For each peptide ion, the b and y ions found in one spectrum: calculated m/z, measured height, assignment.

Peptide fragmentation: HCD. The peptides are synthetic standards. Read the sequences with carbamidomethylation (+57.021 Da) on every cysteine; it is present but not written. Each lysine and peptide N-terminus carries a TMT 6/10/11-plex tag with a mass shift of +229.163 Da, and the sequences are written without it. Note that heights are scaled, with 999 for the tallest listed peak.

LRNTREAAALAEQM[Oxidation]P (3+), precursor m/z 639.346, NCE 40
1. (116.071 480) "y1"
2. (263.106 90) "y2"
3. (343.254 10) "b1"
4. (435.777 40) "b5²⁺"
5. (499.355 20) "b2"
6. (500.298 100) "b6²⁺"
7. (535.817 20) "b7²⁺"
8. (571.336 80) "b8²⁺"
9. (606.854 340) "b9²⁺"
10. (663.396 440) "b10²⁺"
11. (698.915 480) "b11²⁺"
12. (763.436 999) "b12²⁺"
13. (827.465 380) "b13²⁺"

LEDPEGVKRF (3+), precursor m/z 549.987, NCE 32
1. (343.254 10) "b1"
2. (418.271 80) "y5²⁺"
3. (472.297 20) "b2"
4. (531.319 999) "y7²⁺"
5. (587.324 390) "b3"
6. (813.419 10) "b5"

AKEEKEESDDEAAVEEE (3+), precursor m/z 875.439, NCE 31
1. (148.060 749) "y1"
2. (277.103 392) "y2"
3. (394.258 71) "b3²⁺"
4. (406.146 250) "y3"
5. (458.779 71) "b4²⁺"
6. (505.214 107) "y4"
7. (576.251 36) "y5"
8. (637.408 36) "b5²⁺"
9. (701.929 107) "b6²⁺"
10. (766.450 107) "b7²⁺"
11. (867.480 214) "b9²⁺"
12. (924.993 285) "b10²⁺"
13. (989.515 250) "b11²⁺"
14. (1025.033 428) "b12²⁺"
15. (1060.552 999) "b13²⁺"
16. (1110.086 428) "b14²⁺"
17. (1174.607 214) "b15²⁺"

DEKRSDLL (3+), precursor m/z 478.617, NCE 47
1. (132.102 240) "y1"
2. (245.186 50) "y2"
3. (345.197 999) "b1"
4. (416.252 579) "b3²⁺"
5. (447.245 40) "y4"
6. (474.240 380) "b2"
7. (545.327 60) "y7²⁺"
8. (603.346 60) "y5"

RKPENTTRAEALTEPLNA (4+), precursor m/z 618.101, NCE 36
1. (204.098 120) "y2"
2. (372.268 20) "b2²⁺"
3. (414.235 20) "y4"
4. (485.316 20) "b4²⁺"
5. (547.986 20) "b10³⁺"
6. (571.665 30) "b11³⁺"
7. (609.360 100) "b12³⁺"
8. (643.042 170) "b13³⁺"
9. (643.385 180) "b7²⁺"
10. (686.057 999) "b14³⁺"
11. (718.407 300) "b15³⁺"
12. (756.102 60) "b16³⁺"
13. (913.536 20) "b12²⁺"
14. (964.060 10) "b13²⁺"
15. (1028.581 70) "b14²⁺"

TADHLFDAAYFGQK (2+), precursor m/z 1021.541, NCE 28
1. (376.276 280) "y1"
2. (402.255 90) "b2"
3. (517.282 999) "b3"
4. (561.356 250) "y3"
5. (654.341 190) "b4"
6. (708.424 170) "y4"
7. (767.425 170) "b5"
8. (871.488 170) "y5"
9. (914.493 100) "b6"
10. (942.525 120) "y6"
11. (1013.562 559) "y7"
12. (1029.520 440) "b7"
13. (1100.557 110) "b8"
14. (1128.589 140) "y8"
15. (1171.594 170) "b9"
16. (1275.657 280) "y9"
17. (1334.658 120) "b10"
18. (1388.741 120) "y10"
19. (1525.800 360) "y11"

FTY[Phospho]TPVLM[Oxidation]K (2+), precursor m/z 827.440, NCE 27
1. (376.276 749) "y1"
2. (377.239 999) "b1"
3. (478.286 230) "b2"
4. (523.311 300) "y2"
5. (636.395 509) "y3"
6. (721.316 190) "b3"
7. (822.364 529) "b4"
8. (832.516 420) "y5"
9. (1018.485 330) "b6"
10. (1131.569 140) "b7"
11. (1176.594 50) "y7"
12. (1277.641 180) "y8"
13. (1278.604 230) "b8"

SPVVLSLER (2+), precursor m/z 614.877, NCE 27
1. (175.119 724) "y1"
2. (304.162 25) "y2"
3. (317.202 999) "b1"
4. (456.779 25) "y8²⁺"
5. (504.278 25) "y4"
6. (513.323 75) "b3"
7. (612.392 100) "b4"
8. (617.362 50) "y5"
9. (716.430 25) "y6"
10. (725.476 100) "b5"
11. (812.508 50) "b6"
12. (912.551 350) "y8"
13. (925.592 25) "b7"
14. (1054.635 175) "b8"